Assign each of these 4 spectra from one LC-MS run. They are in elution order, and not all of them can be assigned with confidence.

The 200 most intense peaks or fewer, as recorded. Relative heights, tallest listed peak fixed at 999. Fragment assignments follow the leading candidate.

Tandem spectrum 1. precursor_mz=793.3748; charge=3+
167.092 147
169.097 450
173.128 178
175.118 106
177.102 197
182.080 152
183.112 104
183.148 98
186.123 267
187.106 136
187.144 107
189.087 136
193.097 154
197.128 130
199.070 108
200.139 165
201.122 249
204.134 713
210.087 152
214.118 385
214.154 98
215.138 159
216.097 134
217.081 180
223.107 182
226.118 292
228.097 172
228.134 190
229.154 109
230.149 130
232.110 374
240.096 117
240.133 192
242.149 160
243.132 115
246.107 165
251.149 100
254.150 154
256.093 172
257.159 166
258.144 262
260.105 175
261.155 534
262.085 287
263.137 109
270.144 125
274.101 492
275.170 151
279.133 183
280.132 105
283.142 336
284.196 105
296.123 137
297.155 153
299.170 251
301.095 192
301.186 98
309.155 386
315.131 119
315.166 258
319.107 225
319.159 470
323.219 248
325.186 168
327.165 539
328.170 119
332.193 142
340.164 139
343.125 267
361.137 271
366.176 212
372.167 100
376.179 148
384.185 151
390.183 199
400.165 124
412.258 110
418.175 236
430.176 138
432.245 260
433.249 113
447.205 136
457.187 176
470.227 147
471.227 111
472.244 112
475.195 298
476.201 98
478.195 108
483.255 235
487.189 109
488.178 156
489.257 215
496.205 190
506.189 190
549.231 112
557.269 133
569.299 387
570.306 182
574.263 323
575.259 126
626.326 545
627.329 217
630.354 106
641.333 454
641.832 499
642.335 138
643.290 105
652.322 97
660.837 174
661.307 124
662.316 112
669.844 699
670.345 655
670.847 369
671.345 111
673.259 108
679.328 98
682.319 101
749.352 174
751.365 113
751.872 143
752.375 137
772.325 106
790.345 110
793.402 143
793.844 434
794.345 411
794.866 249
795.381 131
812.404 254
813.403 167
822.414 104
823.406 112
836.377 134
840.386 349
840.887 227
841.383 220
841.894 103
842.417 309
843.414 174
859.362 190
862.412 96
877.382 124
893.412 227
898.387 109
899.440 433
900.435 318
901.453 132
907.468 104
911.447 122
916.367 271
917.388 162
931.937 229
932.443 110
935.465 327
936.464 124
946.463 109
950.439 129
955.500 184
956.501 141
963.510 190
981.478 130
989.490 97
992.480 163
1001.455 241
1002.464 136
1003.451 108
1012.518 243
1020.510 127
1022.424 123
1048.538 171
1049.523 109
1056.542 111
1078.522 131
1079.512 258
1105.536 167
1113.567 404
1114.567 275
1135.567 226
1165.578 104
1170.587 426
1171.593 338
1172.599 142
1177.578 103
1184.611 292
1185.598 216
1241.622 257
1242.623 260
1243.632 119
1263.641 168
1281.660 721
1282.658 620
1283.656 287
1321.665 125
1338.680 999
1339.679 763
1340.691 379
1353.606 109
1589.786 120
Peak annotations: 204.134 is y2, 319.159 is y3, 432.245 is y4, 569.299 is y5, 842.417 is y7, 955.500 is y8, 1056.542 is y9, 1113.567 is y10, 1184.611 is y11, 1281.660 is y12, 641.333 is y12^2+, 214.118 is b2, 315.166 is b3, 475.195 is b4, 574.263 is b5, 661.307 is b6, 790.345 is b7, 187.106 is y2-NH3, 1263.641 is y12-H2O, 297.155 is b3-H2O, 457.187 is b4-H2O, 643.290 is b6-H2O, 772.325 is b7-H2O, 916.367 is b9-H2O, 186.123 is a2, 226.118 is internal-PAG, 256.093 is internal-SEG-H2O, 274.101 is internal-SEG, 301.095 is internal-GTC[+57.0215]-H2O, 319.107 is internal-GTC[+57.0215], 327.165 is internal-PAGT, 361.137 is internal-SEGS, 366.176 is internal-HLD, 418.175 is internal-GTC[+57.0215]V, 328.170 is internal-PAGT iso1, 433.249 is y4 iso1, 476.201 is b4 iso1, 570.306 is y5 iso1, 641.832 is y12^2+ iso1, 642.335 is y12^2+ iso2, 843.414 is y7 iso1, 956.501 is y8 iso1, 1114.567 is y10 iso1, 1282.658 is y12 iso1, 1283.656 is y12 iso2
Hits: {"[+57.0215]-VGTC[+57.0215]VSEGSYPAGTLSWHLDGK": "unlikely", "VGTC[+57.0215]VSEGSYPAGTLSWH[+57.0215]LDGK": "unlikely"}

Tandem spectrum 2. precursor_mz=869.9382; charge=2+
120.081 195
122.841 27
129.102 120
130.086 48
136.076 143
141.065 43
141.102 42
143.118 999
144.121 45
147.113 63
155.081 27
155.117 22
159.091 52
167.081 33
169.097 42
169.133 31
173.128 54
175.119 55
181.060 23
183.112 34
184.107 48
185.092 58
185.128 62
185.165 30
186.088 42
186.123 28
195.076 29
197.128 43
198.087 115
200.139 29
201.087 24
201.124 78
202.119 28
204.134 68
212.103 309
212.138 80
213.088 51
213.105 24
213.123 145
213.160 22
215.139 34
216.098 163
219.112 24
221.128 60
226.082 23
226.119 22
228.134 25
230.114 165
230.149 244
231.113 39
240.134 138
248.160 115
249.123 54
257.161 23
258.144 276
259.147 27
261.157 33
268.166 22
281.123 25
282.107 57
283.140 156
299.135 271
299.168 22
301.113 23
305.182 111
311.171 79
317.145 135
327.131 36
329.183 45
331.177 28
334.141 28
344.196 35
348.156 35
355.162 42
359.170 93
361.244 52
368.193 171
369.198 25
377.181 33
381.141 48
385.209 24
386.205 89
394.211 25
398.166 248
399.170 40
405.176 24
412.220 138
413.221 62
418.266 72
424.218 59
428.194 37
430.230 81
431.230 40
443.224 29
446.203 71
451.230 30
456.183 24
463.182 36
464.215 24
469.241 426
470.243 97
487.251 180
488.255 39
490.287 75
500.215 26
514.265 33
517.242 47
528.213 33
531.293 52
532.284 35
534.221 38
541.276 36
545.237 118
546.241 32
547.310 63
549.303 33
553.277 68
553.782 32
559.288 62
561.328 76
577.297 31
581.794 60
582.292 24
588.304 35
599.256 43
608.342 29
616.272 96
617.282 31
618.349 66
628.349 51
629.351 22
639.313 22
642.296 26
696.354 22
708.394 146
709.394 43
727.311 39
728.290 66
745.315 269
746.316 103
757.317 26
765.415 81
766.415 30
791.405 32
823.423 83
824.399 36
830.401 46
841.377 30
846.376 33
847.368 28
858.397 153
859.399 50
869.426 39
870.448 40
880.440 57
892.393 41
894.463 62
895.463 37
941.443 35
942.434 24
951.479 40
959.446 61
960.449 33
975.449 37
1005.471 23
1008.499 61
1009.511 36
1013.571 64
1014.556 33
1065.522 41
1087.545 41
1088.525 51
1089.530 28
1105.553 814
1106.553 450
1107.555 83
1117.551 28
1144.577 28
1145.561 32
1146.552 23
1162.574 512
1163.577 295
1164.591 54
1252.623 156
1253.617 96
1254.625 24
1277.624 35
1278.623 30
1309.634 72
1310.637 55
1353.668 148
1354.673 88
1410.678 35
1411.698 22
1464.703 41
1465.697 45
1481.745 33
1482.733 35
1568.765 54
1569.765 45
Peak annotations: 147.113 is y1, 248.160 is y2, 361.244 is y3, 490.287 is y4, 561.328 is y5, 708.394 is y6, 823.423 is y7, 894.463 is y8, 1008.499 is y9, 1105.553 is y10, 553.277 is y10^2+, 1252.623 is y11, 1353.668 is y12, 1568.765 is y14, 258.144 is b2, 386.205 is b3, 487.251 is b4, 129.102 is y1-H2O, 130.086 is y1-NH3, 1087.545 is y10-H2O, 1088.525 is y10-NH3, 1464.703 is y13-NH3, 240.134 is b2-H2O, 368.193 is b3-H2O, 469.241 is b4-H2O, 143.118 is a1, 230.149 is a2, 184.107 is internal-PN-CO, 186.088 is internal-NA, 197.128 is internal-IT-H2O, 198.087 is internal-SQ-H2O, 201.087 is internal-AE, 202.119 is internal-QT-CO, 212.103 is internal-PN, 215.139 is internal-IT, 216.098 is internal-SQ, 219.112 is internal-FA, 221.128 is internal-TF-CO, 230.114 is internal-QT, 231.113 is internal-TF-H2O, 249.123 is internal-TF, 283.140 is internal-PNA, 299.135 is internal-SQT-H2O, 301.113 is internal-NAD, 317.145 is internal-SQT, 334.141 is internal-ADF, 348.156 is internal-FAE, 359.170 is internal-FPN, 377.181 is internal-QTF, 398.166 is internal-PNAD, 405.176 is internal-ADFA, 463.182 is internal-DFAE, 464.215 is internal-SQTF, 545.237 is internal-PNADF, 616.272 is internal-PNADFA, 120.081 is imm F, 144.121 is a1 iso1, 213.105 is internal-PN iso1, 259.147 is b2 iso1, 369.198 is b3-H2O iso1, 399.170 is internal-PNAD iso1, 470.243 is b4-H2O iso1, 488.255 is b4 iso1, 546.241 is internal-PNADF iso1, 553.782 is y10^2+ iso1, 709.394 is y6 iso1, 895.463 is y8 iso1, 1009.511 is y9 iso1, 1089.530 is y10-NH3 iso1, 1106.553 is y10 iso1, 1107.555 is y10 iso2, 1253.617 is y11 iso1, 1254.625 is y11 iso2, 1354.673 is y12 iso1, 1465.697 is y13-NH3 iso1, 1569.765 is y14 iso1
Hits: {"[+57.0215]-LSQTFPNADFAEITK": "probable"}

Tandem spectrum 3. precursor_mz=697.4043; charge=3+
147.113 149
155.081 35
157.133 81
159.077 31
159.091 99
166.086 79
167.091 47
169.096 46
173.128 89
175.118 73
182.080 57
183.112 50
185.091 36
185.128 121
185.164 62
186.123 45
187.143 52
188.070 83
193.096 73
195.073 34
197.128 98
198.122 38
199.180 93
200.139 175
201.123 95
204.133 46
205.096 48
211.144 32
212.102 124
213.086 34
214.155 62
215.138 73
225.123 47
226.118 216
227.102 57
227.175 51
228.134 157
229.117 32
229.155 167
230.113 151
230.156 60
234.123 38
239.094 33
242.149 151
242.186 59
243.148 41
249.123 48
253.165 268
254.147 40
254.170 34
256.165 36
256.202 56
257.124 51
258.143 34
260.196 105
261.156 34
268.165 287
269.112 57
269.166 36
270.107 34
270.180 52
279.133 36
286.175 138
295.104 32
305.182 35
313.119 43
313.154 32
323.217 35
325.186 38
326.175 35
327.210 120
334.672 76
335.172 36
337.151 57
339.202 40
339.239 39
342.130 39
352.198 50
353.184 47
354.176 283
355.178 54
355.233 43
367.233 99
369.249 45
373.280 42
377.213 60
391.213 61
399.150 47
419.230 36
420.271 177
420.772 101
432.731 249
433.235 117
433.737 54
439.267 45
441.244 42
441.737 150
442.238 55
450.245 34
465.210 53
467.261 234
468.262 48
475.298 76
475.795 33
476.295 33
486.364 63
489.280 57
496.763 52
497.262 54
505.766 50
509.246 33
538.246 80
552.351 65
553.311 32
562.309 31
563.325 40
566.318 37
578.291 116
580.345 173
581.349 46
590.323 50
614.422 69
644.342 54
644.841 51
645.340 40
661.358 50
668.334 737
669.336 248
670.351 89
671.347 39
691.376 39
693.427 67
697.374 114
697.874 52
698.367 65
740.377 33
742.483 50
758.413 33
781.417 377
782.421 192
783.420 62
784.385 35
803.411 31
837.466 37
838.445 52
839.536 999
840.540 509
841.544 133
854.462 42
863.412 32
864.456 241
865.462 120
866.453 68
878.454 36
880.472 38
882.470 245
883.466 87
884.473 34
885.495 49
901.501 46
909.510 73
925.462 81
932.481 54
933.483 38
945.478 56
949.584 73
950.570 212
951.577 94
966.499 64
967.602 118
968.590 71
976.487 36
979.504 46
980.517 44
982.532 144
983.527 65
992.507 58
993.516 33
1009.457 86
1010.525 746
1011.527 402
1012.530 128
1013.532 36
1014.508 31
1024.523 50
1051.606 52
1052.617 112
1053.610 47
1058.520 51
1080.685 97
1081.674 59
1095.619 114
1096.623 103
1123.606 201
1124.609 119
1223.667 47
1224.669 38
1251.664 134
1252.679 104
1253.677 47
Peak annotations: 147.113 is y1, 260.196 is y2, 373.280 is y3, 187.143 is y3^2+, 486.364 is y4, 614.422 is y5, 742.483 is y6, 839.536 is y7, 420.271 is y7^2+, 967.602 is y8, 1080.685 is y9, 327.210 is b2, 553.311 is b4, 668.334 is b5, 334.672 is b5^2+, 781.417 is b6, 391.213 is b6^2+, 882.470 is b7, 441.737 is b7^2+, 1010.525 is b8, 505.766 is b8^2+, 1123.606 is b9, 562.309 is b9^2+, 1251.664 is b10, 242.186 is y2-H2O, 950.570 is y8-NH3, 864.456 is b7-H2O, 432.731 is b7-H2O^2+, 992.507 is b8-H2O, 496.763 is b8-H2O^2+, 982.532 is a8, 1095.619 is a9, 1223.667 is a10, 197.128 is internal-IT-H2O, 198.122 is internal-QP-CO, 199.180 is internal-LL-CO, 201.123 is internal-DI-CO, 212.102 is internal-TQ-H2O, 214.155 is internal-QI-CO, 215.138 is internal-IT, 226.118 is internal-QP, 227.102 is internal-PE, 227.175 is internal-LL, 229.117 is internal-DI, 230.113 is internal-TQ, 242.149 is internal-QI, 257.124 is internal-QQ, 339.202 is internal-IQP, 342.130 is internal-PED, 354.176 is internal-QPQ, 355.233 is internal-QLL, 467.261 is internal-QIQP, 580.345 is internal-PQQLL, 693.427 is internal-PQQLLL, 335.172 is b5^2+ iso1, 355.178 is internal-QPQ iso1, 420.772 is y7^2+ iso1, 433.235 is b7-H2O^2+ iso1, 433.737 is b7-H2O^2+ iso2, 442.238 is b7^2+ iso1, 468.262 is internal-QIQP iso1, 497.262 is b8-H2O^2+ iso1, 581.349 is internal-PQQLL iso1, 669.336 is b5 iso1, 782.421 is b6 iso1, 783.420 is b6 iso2, 840.540 is y7 iso1, 841.544 is y7 iso2, 865.462 is b7-H2O iso1, 883.466 is b7 iso1, 884.473 is b7 iso2, 951.577 is y8-NH3 iso1, 983.527 is a8 iso1, 993.516 is b8-H2O iso1, 1011.527 is b8 iso1, 1012.530 is b8 iso2, 1013.532 is b8 iso3, 1096.623 is a9 iso1, 1124.609 is b9 iso1, 1224.669 is a10 iso1
Hits: {"[+57.0215]-LRPEDITQIQPQQLLLK": "possible"}

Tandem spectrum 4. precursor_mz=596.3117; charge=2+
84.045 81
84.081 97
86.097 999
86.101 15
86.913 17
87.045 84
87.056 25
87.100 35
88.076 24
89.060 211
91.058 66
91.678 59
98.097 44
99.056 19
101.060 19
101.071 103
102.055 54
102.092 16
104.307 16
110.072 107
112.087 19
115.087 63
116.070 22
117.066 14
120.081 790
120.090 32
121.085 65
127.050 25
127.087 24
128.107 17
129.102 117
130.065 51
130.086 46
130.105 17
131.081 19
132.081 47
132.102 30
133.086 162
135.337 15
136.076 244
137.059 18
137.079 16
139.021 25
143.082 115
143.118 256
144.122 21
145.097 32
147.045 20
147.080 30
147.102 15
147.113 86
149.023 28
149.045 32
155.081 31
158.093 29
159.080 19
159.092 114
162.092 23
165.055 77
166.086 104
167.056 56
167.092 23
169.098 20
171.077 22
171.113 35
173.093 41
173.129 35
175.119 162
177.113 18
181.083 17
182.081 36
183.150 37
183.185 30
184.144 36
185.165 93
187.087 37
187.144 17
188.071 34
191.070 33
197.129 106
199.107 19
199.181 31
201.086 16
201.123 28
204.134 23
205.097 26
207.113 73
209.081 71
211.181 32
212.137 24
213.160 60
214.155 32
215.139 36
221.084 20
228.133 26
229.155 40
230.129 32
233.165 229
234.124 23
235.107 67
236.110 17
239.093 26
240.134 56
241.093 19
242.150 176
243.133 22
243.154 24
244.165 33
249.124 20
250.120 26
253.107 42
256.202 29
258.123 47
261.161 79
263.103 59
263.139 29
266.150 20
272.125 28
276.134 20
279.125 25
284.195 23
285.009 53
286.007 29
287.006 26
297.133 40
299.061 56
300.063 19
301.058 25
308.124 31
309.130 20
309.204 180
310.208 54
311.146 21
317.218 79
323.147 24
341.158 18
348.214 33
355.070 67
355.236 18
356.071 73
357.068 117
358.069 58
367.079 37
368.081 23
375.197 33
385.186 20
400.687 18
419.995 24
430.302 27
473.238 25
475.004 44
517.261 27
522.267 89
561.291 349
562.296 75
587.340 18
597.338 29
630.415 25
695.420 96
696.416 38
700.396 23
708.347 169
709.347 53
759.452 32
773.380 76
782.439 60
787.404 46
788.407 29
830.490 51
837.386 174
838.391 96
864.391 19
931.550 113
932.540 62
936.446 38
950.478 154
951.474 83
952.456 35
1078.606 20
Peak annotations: 175.119 is y1, 375.197 is y3, 522.267 is y4, 708.347 is y5, 837.386 is y6, 950.478 is y7, 143.082 is b2, 242.150 is b3, 355.236 is b4, 158.093 is y1-NH3, 115.087 is a2, 214.155 is a3, 284.195 is internal-AVL, 84.045 is imm E-H2O, 86.097 is imm L/I, 102.055 is imm E, 112.087 is imm R-NH3, 120.081 is imm F, 159.092 is imm W, 121.085 is imm F iso1, 243.154 is b3 iso1, 709.347 is y5 iso1, 838.391 is y6 iso1, 951.474 is y7 iso1
Hits: {"AAVLEWFAER": "confident"}

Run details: Sample details: material: lung. Proteolysis was carried out with trypsin. Spectra were acquired by HCD fragmentation.